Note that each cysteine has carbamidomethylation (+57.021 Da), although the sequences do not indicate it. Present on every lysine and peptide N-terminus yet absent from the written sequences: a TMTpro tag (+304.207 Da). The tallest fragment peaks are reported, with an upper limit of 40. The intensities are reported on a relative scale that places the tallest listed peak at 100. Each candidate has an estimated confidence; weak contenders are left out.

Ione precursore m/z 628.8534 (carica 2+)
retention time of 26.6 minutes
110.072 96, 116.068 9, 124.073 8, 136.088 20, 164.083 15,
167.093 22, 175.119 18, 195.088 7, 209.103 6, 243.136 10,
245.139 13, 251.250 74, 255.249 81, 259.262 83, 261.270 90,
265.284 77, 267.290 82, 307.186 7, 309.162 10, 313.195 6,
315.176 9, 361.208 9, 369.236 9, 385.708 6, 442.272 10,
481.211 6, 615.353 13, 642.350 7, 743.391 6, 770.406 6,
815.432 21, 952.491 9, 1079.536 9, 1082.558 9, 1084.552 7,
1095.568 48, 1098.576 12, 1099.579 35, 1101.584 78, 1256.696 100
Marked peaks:
ion	m/z
imm. H	110.072
y1	175.119
b4(2+)	385.708
b1	442.272
y5	615.353
b3	642.350
b4	770.406
y7	815.432
precursor	1256.696
Rank 1: HAEQQALR (prob. 95%)
Modified residues: only the fixed ones
Share of listed intensity explained: 24%
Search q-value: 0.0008
From protein: Histone-arginine methyltransferase CARM1 (Carm1, A0A8C2MYC8)
Residues: 51-58
Measured neutral mass: 1255.692 Da
Order not shown by the fragments: A2-E3, Q5-L7

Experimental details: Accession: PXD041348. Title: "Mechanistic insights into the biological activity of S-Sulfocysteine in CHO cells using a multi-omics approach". The biological source of the sample is Cricetulus griseus. The sample: run type: fraction series; strain: CHO-K1 GS; material: cells; extract: tryptic peptides, high pH reversed-phase fraction; fraction: fraction 1. Proteolysis: trypsin. The peptides were measured on timsTOF Pro.